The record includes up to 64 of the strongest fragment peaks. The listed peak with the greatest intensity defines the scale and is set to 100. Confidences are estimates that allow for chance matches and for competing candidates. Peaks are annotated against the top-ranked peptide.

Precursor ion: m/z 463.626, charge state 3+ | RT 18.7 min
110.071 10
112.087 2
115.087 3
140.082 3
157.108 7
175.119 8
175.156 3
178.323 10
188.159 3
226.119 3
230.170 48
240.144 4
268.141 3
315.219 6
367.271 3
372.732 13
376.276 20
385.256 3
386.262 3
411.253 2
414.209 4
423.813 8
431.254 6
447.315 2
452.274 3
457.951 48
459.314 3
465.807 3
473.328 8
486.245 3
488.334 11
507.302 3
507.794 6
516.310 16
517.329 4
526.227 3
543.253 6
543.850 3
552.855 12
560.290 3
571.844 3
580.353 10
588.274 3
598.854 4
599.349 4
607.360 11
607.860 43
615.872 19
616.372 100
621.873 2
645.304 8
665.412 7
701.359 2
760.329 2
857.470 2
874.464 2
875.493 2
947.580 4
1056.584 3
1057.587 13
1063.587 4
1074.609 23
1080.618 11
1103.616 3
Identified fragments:
112.087,immonium R-NH3
230.170,cleaved tag
268.141,b2-NH3
367.271,y2^2
376.276,y1
414.209,b3
423.813,y3^2
457.951,parent-NH3^3
488.334,y4^2
507.302,b6^2
526.227,b4-NH3
543.253,b4
543.850,y5-H2O^2
552.855,y5^2
Sequence: RQEEIK(tmt)K(tmt)
Posterior probability: 99%
Other contenders: none found
PTMs: a TMT 6/10/11-plex tag on K6 and a TMT 6/10/11-plex tag on K7
Calculated mass: 1387.8553 Da
Explained intensity: 29%
Measured neutral mass: 1387.856 Da
Residues the ladder does not order: R1-Q2

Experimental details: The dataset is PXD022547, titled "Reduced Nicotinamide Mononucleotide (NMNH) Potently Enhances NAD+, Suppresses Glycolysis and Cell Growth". The sample derives from Homo sapiens. The sample: material: cultured cells. Proteolytic enzyme: trypsin. Tandem mass spectra were obtained on Orbitrap Fusion Lumos by means of HCD fragmentation.